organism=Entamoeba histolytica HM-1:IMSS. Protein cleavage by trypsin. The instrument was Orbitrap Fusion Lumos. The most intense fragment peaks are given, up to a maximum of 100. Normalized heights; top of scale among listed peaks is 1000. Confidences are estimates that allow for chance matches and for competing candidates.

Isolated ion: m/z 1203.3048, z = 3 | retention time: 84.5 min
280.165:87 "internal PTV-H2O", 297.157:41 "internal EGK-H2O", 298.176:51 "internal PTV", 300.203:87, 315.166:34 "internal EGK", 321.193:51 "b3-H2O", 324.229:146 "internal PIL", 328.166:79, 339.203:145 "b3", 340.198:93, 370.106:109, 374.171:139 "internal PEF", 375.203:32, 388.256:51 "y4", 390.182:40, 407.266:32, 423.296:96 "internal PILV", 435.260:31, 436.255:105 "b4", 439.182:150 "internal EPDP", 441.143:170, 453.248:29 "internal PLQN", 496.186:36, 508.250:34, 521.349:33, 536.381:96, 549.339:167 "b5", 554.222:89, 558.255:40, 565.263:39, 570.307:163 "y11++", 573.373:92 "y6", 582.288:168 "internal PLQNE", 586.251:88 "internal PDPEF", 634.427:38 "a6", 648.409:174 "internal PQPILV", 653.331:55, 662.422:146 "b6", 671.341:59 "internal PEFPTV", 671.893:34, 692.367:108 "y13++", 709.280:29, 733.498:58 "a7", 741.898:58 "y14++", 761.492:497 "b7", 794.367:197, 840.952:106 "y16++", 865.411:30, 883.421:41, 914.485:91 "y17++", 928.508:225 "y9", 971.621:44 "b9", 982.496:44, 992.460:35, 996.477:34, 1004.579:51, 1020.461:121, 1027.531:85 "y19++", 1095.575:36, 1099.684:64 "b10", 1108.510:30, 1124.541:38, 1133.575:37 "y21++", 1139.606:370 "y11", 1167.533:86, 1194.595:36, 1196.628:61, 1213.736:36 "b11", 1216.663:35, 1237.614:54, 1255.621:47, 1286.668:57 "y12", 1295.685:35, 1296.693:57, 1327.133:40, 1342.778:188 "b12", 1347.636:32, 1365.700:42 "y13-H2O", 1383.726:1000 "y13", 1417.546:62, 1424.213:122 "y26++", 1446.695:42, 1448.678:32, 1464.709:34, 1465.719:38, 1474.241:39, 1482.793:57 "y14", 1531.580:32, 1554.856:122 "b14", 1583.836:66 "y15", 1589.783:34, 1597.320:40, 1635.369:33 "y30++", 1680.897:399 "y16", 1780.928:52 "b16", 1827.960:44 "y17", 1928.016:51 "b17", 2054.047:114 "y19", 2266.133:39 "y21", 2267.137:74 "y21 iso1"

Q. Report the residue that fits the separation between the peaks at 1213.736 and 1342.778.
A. Peak-to-peak difference 129.042; matches glutamate (E), residue mass 129.043.

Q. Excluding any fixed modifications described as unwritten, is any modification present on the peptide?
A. Modifications to report: none.

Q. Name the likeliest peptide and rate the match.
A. LPQPILVPLQNEPDPEFPTVPFPNPEEGKGALK (confidence 98%)

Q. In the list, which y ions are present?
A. y4, y6, y9, y11, y12, y13, y14, y15, y16, y17, y19, y21, y26 and y30.